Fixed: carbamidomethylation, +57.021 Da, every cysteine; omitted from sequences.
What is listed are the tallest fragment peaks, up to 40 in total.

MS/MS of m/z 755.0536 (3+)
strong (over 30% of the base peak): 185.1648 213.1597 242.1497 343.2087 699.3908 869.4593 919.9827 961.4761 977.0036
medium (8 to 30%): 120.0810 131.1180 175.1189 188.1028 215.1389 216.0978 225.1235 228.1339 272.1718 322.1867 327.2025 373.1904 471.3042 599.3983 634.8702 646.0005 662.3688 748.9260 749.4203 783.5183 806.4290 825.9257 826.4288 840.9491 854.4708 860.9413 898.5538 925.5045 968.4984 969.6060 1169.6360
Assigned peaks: 175.1189 (y1 +R), 343.2087 (y3 +PA), 471.3042 (y4 +K), 599.3983 (y5 +K), 783.5183 (y7 +AL), 898.5538 (y8 +D), 634.8702 (y12^2+), 699.3908 (y13^2+ +E), 748.9260 (y14^2+ +V), 213.1597 (b2 +VL), 327.2025 (b3 +N), 840.9491 (y16-H3PO4^2+), 869.4593 (y17-H3PO4^2+), 919.9827 (y18-H3PO4^2+), 977.0036 (y19-H3PO4^2+), 185.1648 (a2), 188.1028 (internal NT-CO), 216.0978 (internal NT), 228.1339 (internal LN), 242.1497 (internal AVA)
Call: VLNTGS[Phospho]DVEEAVADALKKPAR (prob. 0.99)
Modified residues: phosphorylation on S6
Molecular formula: C93H160N27O36P
Calculated mass: 2262.1257 Da
Precursor error: +5.9 ppm
Explained intensity: 62%
Cleavages seen: 11 of 20
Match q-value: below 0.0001
Source protein: CLIP-associating protein 2 (CLASP2, O75122)
Species: Homo sapiens

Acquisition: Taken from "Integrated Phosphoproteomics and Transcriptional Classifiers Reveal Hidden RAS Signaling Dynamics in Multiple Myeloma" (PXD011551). Biological source: Homo sapiens. Experimental condition: health: multiple myeloma; strain: AMO-1; extract: phosphopeptide enrichment (Fe3+-IMAC). Digestion of the proteins employed trypsin. Acquisition details: instrument Q Exactive Plus, fragmentation HCD.